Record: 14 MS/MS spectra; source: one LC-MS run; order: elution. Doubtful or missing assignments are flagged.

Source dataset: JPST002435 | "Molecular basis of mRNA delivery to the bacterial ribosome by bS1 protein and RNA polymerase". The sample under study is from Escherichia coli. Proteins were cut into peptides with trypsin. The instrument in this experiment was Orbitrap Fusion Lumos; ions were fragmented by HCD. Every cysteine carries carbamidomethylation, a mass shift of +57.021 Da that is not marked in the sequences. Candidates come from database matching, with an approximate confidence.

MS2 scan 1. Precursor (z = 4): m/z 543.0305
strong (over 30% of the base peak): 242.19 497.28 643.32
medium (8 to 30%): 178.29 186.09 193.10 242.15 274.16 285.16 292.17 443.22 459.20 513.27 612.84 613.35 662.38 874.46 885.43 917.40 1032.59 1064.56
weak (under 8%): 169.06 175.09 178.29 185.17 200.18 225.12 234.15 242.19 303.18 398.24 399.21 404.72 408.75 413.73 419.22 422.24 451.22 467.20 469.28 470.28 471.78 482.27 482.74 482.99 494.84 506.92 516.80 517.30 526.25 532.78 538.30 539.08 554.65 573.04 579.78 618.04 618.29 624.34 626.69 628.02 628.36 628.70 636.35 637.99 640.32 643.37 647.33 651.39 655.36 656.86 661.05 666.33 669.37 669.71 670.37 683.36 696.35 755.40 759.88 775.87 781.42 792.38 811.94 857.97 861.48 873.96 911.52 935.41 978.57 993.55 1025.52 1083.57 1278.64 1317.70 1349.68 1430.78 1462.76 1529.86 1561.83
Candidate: unidentified
Neutral mass: 2168.093 Da

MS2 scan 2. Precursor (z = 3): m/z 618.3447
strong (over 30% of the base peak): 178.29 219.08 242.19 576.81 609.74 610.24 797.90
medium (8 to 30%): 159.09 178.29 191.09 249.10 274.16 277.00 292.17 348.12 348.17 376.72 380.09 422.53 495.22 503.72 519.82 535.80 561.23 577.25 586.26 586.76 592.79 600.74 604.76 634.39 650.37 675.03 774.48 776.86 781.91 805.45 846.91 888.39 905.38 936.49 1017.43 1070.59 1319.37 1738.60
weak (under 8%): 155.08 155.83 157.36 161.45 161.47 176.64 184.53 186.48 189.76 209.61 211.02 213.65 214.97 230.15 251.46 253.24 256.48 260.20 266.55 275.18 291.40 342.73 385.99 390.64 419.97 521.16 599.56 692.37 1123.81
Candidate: no confident match
Neutral mass: 1852.012 Da

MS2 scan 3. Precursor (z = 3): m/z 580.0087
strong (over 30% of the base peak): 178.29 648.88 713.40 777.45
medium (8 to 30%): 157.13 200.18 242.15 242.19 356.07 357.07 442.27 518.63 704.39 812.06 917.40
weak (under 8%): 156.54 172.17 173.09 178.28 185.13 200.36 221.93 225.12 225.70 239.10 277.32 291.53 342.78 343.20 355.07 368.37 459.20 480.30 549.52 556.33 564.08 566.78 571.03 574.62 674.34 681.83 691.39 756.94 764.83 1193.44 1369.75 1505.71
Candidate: no peptide assigned
Neutral mass: 1737.004 Da

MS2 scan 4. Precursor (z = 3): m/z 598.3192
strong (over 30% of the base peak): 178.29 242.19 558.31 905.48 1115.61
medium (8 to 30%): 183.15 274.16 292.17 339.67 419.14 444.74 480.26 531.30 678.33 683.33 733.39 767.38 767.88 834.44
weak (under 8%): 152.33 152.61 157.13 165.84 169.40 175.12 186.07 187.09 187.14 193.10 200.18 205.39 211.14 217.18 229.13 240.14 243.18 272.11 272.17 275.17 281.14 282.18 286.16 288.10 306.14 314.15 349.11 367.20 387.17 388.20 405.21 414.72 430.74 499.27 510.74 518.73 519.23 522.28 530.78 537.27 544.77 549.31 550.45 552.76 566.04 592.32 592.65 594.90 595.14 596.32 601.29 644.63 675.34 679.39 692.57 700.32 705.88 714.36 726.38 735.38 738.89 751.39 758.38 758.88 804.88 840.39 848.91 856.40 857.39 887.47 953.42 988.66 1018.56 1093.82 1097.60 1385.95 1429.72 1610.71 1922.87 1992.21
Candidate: not identified
Neutral mass: 1791.936 Da

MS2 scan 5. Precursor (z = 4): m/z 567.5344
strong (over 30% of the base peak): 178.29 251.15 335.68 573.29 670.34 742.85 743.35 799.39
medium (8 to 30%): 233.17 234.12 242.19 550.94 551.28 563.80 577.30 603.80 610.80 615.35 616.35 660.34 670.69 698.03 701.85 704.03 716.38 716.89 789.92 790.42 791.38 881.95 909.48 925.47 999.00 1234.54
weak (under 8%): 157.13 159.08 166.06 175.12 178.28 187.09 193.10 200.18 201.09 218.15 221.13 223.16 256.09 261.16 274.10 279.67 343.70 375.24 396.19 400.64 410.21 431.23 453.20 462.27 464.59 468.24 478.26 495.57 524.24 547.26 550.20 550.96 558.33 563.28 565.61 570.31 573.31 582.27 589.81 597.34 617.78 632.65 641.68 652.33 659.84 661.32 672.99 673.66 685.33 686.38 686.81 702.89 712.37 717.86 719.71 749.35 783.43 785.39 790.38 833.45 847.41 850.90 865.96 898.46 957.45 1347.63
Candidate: IHPGEAMDKNLYDLPPEEAK, 0.90
Error: +6.4 ppm
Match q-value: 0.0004
Protein: Glutamine synthetase (glnA, P0A9C7)
Neutral mass: 2266.108 Da
Order taken from the database: I1-H2, P3-N10, P16-E18, A19-K20
Fragment assignments: [(218.15, "y2 +AK"), (573.29, "y5 +PEE"), (670.34, "y6 +P"), (335.68, "y6^2"), (783.43, "y7 +L"), (898.46, "y8 +D"), (672.99, "y18^3"), (251.15, "b2 +IH"), (547.26, "b10^2"), (603.80, "b11^2 +L"), (685.33, "b12^2 +Y"), (742.85, "b13^2 +D"), (495.57, "b13^3"), (799.39, "b14^2 +L"), (565.61, "b15^3 +P"), (652.33, "y6-H2O"), (790.38, "b14-H2O^2"), (223.16, "a2"), (563.28, "parent-NH3^4"), (453.20, "int PPEE"), (524.24, "int PPEEA"), (743.35, "b13^2 13C")]
Likely interfering peptide: AGLGHEHKPVGSFLFAGPTGVGK [z=4] - y6 558.33, y7 615.35, y8 686.38, y9 833.45

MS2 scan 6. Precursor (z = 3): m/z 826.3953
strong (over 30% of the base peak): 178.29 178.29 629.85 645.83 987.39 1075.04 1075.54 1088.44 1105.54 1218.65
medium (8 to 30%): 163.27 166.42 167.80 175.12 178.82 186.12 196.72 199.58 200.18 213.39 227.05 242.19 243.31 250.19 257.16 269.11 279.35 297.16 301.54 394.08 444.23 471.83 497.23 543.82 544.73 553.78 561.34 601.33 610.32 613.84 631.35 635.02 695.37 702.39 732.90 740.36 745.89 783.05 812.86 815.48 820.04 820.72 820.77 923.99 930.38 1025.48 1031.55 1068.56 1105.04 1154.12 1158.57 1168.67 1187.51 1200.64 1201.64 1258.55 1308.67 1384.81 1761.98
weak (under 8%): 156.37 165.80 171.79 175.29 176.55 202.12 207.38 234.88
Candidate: MHAEGRPVDILAVTGNMDEEHR, 0.90
Error: +2.2 ppm
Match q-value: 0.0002
Protein: Surface composition regulator (glgS, P64244)
Neutral mass: 2476.164 Da
Order taken from the database: M1-H2, A3-D9, N16-H21
Fragment assignments: [(175.12, "y1 +R"), (930.38, "y7"), (987.39, "y8 +G"), (1088.44, "y9 +T"), (544.73, "y9^2"), (1187.51, "y10 +V"), (1258.55, "y11 +A"), (1105.04, "y20^2"), (269.11, "b2 +MH"), (497.23, "b9^2"), (553.78, "b10^2 +I"), (610.32, "b11^2 +L"), (645.83, "b12^2 +A"), (695.37, "b13^2 +V"), (745.89, "b14^2 +T"), (820.72, "parent-NH3^3"), (1105.54, "y20^2 13C")]

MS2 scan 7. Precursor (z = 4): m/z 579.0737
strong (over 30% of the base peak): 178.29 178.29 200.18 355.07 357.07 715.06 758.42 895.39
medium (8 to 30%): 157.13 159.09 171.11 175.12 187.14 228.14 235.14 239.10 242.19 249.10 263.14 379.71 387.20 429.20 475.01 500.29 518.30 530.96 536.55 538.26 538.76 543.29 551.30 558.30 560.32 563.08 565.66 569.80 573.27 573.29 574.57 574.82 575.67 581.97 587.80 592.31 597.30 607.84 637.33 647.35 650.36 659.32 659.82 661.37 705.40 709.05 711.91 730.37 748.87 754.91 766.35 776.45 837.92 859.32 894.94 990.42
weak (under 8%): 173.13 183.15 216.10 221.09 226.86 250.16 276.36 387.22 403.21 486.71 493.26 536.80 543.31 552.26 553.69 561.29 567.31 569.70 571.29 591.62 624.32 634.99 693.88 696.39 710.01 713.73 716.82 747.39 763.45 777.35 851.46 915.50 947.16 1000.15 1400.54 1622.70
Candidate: unassigned
Neutral mass: 2312.266 Da

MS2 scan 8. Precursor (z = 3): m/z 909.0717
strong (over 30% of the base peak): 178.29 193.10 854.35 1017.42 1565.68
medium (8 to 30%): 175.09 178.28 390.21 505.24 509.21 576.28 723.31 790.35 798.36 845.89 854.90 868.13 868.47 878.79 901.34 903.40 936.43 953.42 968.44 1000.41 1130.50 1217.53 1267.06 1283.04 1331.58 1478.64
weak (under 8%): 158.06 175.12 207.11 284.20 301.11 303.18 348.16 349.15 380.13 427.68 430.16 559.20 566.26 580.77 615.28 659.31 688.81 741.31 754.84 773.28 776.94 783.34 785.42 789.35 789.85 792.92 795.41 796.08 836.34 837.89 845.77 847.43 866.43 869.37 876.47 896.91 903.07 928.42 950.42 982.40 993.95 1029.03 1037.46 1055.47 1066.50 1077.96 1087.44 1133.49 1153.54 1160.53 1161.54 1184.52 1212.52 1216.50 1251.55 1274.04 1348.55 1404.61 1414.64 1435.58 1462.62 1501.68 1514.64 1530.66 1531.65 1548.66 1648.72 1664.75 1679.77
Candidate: no reliable match
Neutral mass: 2724.193 Da

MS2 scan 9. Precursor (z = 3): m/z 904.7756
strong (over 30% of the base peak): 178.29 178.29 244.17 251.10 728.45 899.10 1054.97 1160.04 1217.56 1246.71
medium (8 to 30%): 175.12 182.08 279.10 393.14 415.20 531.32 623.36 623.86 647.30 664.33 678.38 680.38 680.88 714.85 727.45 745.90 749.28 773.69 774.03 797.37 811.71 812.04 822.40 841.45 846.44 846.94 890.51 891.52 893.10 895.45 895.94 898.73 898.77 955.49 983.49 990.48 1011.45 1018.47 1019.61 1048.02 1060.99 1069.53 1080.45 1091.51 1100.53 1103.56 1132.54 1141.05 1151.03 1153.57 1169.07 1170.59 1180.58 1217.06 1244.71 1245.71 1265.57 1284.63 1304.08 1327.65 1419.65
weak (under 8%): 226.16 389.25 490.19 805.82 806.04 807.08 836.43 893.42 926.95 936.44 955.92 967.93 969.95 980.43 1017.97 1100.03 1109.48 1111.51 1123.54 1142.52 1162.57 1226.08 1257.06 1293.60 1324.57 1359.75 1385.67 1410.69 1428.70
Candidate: unidentified
Neutral mass: 2711.305 Da

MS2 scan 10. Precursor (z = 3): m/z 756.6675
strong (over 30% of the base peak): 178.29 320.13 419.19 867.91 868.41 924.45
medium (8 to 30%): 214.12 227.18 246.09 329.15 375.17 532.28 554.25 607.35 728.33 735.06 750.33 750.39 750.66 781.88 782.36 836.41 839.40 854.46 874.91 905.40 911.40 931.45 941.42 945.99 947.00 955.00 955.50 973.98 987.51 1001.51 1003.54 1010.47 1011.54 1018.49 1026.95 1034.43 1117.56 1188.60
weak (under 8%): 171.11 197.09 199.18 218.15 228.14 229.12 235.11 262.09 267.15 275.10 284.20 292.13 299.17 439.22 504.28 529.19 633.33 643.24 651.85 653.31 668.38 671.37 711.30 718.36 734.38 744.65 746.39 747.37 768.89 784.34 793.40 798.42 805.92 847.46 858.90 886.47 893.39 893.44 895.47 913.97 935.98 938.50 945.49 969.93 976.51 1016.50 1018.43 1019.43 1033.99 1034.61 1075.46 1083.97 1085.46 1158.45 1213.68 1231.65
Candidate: TSQNSVYGYGVCSDPANAYSK, 0.50
Neutral mass: 2266.981 Da
Fragment assignments: [(653.31, "y6"), (750.39, "y7 +P"), (1083.97, "y20^2"), (1075.46, "y20-NH3^2"), (750.66, "parent-H2O^3")]

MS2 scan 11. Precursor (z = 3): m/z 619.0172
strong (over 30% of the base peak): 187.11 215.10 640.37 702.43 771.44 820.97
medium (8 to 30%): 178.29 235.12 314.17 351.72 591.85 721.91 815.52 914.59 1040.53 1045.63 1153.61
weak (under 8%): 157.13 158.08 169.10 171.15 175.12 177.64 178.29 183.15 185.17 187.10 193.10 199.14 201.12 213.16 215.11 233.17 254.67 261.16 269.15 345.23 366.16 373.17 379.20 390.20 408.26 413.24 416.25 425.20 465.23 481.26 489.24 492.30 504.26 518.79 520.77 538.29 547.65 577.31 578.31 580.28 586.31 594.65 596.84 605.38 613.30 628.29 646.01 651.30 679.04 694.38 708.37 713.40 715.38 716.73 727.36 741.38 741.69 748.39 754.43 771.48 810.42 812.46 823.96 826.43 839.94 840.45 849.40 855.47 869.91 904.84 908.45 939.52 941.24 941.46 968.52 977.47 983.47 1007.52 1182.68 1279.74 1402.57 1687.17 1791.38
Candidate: none found
Neutral mass: 1854.030 Da

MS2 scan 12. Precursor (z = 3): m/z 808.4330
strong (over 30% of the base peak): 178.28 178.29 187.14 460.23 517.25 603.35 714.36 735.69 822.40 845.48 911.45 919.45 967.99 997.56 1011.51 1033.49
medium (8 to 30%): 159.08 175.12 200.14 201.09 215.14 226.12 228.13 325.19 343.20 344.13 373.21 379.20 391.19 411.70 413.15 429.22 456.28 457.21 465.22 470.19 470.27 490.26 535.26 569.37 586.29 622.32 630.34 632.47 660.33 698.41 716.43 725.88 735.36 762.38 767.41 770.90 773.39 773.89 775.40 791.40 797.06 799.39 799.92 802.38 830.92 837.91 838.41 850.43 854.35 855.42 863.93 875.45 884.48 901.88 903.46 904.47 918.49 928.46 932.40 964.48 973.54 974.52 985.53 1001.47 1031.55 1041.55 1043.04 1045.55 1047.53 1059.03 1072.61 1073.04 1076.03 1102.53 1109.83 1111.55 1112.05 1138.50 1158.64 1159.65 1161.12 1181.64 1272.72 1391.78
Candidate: unidentified
Neutral mass: 2422.277 Da
Some peaks fit a peptide that may have been co-isolated: TIQLLEGELPSPINPPSGCVFR [z=3] - y1 175.12, b2 215.14, b3 343.20, b4 456.28, b5 569.37, b6 698.41, y7 822.40, b8 884.48, y8 919.45, b9 997.56, y9 1033.49, b11 1181.64, b13 1391.78

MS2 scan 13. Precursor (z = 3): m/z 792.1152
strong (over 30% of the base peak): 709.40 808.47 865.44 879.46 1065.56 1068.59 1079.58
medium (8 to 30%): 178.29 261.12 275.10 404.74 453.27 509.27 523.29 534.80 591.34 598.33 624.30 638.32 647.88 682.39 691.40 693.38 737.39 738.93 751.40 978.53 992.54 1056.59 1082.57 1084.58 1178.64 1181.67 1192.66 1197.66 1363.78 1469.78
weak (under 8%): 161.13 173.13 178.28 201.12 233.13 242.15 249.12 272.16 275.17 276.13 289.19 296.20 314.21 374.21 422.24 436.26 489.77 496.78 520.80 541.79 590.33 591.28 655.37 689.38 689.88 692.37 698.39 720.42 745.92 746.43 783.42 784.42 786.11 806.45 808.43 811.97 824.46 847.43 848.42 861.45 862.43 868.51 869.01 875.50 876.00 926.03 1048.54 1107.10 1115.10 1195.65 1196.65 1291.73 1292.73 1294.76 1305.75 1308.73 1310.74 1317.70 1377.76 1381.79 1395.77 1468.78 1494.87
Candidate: no confident match
Neutral mass: 2373.324 Da

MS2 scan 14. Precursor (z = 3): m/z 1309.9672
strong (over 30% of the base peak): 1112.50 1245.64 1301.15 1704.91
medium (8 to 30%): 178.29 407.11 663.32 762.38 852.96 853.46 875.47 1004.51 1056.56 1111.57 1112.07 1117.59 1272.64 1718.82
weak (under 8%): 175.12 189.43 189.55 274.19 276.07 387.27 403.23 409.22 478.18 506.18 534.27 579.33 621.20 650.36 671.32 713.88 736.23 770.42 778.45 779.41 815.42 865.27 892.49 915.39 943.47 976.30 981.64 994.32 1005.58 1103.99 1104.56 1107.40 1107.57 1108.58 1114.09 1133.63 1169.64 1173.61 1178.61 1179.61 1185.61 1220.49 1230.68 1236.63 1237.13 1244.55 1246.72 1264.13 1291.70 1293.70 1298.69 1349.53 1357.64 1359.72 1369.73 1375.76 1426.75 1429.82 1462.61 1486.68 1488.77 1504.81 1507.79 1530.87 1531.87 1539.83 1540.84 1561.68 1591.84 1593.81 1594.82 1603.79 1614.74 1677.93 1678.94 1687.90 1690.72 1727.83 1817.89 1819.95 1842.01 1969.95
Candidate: no reliable match
Neutral mass: 3926.880 Da